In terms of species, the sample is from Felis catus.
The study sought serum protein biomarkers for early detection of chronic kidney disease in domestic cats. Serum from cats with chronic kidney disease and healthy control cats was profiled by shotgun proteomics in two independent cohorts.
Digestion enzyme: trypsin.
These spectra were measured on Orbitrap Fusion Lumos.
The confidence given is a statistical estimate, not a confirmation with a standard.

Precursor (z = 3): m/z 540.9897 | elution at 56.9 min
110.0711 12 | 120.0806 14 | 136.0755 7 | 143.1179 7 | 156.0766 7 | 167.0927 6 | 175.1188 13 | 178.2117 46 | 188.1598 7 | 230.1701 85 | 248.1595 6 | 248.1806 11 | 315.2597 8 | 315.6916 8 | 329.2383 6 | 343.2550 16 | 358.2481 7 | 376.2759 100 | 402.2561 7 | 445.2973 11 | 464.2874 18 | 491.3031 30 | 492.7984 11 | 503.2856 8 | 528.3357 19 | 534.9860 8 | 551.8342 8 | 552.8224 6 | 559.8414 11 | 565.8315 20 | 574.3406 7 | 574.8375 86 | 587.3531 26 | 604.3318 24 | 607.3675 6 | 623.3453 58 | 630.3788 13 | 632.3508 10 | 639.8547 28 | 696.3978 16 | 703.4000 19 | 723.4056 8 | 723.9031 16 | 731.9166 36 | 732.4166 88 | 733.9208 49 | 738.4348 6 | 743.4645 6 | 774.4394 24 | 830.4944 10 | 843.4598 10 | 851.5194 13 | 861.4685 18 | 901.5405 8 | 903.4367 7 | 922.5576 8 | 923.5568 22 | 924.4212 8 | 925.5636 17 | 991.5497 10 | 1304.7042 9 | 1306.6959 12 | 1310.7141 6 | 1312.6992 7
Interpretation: (tmt)-LC(cam)TVASLRDK(tmt) - high, 99%
Modified residues: a TMT 6/10/11-plex tag on the N-terminus, carbamidomethylation on C2 and a TMT 6/10/11-plex tag on K10 | Formula: C64[13C]8H127N17[15N]2O20S | Precursor error: +2.3 ppm | Intensity explained: 41% | From protein: Albumin (ALB, P49064) | Taxon: Felis catus | Observed mass: 1619.947 Da
Explained peaks: 376.2759 [y1], 230.1701 [cleaved tag], 623.3453 [b9(2+)], 491.3031 [y2], 639.8547 [y9(2+)], 604.3318 [b3], 774.4394 [b5], 565.8315 [b8(2+)], 703.4000 [b4], 861.4685 [b6], 343.2550 [b1], 630.3788 [y3-17], 559.8414 [y8(2+)], 830.4944 [y5-17], 843.4598 [b6-18], 315.2597 [a1], 315.6916 [y3-17(2+)], 503.2856 [b2], 534.9860 [precursor-18(3+)], 743.4645 [y4-17]